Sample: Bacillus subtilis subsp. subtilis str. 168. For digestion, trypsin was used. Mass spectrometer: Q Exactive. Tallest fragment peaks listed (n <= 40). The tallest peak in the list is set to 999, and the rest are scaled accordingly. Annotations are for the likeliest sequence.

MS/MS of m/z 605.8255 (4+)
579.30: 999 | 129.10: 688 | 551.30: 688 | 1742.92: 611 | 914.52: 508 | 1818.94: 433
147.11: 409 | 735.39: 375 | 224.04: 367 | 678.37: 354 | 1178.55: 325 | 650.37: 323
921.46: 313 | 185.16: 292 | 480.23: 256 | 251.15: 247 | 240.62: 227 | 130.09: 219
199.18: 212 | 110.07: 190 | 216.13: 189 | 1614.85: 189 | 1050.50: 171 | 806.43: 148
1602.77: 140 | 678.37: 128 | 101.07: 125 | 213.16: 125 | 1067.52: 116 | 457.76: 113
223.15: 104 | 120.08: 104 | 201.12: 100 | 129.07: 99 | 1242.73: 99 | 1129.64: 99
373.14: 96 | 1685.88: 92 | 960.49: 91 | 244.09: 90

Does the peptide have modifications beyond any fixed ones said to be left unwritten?
No, none.

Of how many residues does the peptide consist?
It contains 22 residues.

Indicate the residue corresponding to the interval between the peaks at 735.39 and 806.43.
Subtraction gives 71.04, which matches the residue mass of alanine (A) (71.04).

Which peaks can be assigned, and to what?
147.11: y1 +K, 914.52: y8, 457.76: y8 2+, 1129.64: y10 +SK, 1242.73: y11 +I, 1614.85: y14 +DEQ, 1685.88: y15 +A, 1742.92: y16 +G, 480.23: b4, 240.62: b4 2+, 579.30: b5 +V, 678.37: b6 +V, 735.39: b7 +G, 806.43: b8 +A, 921.46: b9 +D, 1050.50: b10 +E, 1178.55: b11 +Q, 129.10: y1-H2O, 130.09: y1-NH3, 551.30: a5, 650.37: a6, 129.07: int GA, 201.12: int IS, 216.13: int SK, 244.09: int GAD, 373.14: int DEQ, 101.07: Q immonium, 110.07: H immonium

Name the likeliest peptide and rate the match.
HRGEVVGADEQISKPEISDLIK, very high

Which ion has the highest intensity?
m/z 579.30, ion b5, the first 5 residues (HRGEV), charge 1+.

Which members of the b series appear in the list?
b4, b5, b6, b7, b8, b9, b10 and b11.